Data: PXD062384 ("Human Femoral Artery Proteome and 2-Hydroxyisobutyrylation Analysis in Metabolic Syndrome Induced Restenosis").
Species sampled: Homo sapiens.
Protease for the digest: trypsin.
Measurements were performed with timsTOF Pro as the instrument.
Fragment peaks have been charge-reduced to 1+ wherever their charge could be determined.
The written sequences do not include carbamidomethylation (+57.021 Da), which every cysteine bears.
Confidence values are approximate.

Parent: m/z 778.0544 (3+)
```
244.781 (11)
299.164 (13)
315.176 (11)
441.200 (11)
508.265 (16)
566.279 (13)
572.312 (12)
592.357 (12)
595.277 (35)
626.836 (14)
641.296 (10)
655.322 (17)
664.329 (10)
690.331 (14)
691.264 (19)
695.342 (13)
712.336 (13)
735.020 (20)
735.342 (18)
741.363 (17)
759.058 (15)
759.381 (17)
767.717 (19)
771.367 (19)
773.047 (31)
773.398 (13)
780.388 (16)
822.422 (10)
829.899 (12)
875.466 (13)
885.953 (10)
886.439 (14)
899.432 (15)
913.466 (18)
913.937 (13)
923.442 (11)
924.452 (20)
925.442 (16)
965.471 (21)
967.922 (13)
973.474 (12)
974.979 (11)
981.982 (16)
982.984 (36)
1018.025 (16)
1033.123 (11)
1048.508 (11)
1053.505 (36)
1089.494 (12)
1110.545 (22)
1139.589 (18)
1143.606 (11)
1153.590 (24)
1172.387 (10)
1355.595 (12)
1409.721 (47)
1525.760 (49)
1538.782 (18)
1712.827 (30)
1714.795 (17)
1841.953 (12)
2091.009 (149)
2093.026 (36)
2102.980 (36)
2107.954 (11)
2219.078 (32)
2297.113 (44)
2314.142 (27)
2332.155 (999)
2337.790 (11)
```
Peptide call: unknown